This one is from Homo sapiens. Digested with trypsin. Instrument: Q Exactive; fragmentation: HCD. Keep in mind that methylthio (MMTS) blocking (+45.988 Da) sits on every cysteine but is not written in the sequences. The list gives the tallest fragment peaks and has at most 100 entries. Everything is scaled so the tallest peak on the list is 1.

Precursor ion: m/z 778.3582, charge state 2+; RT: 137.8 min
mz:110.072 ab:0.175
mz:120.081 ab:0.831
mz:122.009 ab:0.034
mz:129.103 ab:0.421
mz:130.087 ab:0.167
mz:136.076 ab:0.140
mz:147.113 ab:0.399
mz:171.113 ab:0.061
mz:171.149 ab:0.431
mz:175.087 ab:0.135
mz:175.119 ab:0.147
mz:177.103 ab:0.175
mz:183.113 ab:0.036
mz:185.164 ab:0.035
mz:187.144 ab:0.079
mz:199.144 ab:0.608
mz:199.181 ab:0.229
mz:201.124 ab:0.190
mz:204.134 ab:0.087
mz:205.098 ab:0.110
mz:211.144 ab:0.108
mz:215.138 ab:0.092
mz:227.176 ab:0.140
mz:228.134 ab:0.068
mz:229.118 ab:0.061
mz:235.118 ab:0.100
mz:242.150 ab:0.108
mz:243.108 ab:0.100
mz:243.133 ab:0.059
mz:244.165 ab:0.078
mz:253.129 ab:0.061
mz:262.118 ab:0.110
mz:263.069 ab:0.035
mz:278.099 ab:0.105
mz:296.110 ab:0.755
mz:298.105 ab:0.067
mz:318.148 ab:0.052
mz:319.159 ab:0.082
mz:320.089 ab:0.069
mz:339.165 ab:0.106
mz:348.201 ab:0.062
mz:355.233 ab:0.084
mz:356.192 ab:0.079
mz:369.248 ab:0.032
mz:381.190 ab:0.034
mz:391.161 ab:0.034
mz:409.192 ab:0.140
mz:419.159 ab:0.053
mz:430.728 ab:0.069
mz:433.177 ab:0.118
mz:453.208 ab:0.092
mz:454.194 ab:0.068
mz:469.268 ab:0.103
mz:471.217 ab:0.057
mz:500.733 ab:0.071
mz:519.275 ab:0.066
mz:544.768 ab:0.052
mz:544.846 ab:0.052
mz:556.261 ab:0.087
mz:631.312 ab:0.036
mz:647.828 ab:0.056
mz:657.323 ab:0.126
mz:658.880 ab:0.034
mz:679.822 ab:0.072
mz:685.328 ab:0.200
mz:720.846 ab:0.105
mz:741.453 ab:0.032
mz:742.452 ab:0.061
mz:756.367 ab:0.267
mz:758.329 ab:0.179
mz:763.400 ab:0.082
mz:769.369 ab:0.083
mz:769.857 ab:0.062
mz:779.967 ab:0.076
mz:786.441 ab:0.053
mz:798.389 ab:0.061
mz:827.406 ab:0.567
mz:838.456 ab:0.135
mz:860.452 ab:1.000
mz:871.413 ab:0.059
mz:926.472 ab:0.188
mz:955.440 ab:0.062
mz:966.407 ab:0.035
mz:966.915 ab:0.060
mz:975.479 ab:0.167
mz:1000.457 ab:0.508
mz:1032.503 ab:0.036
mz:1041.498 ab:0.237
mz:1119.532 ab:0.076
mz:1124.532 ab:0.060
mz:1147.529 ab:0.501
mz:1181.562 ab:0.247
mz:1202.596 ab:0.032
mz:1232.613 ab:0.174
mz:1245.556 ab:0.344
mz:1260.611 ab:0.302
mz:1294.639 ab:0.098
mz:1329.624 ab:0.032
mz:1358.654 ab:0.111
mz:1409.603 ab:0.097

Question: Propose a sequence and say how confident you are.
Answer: DIEREDIEFICK
Confidence: 99%
Other candidates: none close

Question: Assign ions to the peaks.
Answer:
* 120.08 = Imm-F
* 129.10 = y1-H2O
* 130.09 = y1-NH3
* 147.11 = y1
* 201.12 = a2
* 229.12 = b2
* 278.10 = y2-H2O
* 296.11 = y2
* 409.19 = y3
* 500.73 = b8^2
* 556.26 = y4
* 720.85 = y11^2
* 758.33 = b6
* 798.39 = y6
* 871.41 = b7
* 1000.46 = b8
* 1119.53 = a9
* 1147.53 = b9
* 1232.61 = a10
* 1260.61 = b10
* 1409.60 = b11
Probable co-eluting peptide: VVIGM(ox)DVAASEFFR [z=2] - y1 175.12, b2 199.14, b4 369.25, b6 631.31, y5 685.33, y6 756.37, y7 827.41, y8 926.47, y9 1041.50, y11 1245.56